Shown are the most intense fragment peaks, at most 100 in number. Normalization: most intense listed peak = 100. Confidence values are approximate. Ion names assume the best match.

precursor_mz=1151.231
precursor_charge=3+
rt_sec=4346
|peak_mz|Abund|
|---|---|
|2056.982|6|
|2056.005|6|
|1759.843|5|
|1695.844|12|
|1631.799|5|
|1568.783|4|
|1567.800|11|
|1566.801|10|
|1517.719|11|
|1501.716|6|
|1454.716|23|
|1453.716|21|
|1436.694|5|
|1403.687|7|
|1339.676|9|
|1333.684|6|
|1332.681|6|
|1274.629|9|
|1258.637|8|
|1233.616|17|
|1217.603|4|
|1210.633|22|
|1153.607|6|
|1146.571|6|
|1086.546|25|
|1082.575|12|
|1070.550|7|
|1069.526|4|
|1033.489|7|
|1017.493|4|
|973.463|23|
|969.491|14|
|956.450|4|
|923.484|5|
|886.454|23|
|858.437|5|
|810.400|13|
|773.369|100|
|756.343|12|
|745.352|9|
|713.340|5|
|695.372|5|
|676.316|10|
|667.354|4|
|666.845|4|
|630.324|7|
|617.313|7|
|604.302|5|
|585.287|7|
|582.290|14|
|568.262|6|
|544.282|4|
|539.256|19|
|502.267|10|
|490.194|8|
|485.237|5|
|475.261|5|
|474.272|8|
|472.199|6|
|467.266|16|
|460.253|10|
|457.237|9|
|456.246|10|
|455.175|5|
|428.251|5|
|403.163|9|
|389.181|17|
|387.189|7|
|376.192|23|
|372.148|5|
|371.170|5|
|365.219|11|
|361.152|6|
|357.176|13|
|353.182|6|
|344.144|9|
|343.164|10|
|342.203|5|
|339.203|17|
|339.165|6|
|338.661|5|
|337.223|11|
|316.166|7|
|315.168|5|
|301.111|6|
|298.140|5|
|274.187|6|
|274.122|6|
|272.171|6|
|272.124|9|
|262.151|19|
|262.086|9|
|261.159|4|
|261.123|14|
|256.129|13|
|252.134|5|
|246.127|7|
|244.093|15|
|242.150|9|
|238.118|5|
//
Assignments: none
ID: no peptide assigned
Observed mass: 3450.671 Da

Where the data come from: Digestion: trypsin. Ion dissociation was performed by HCD.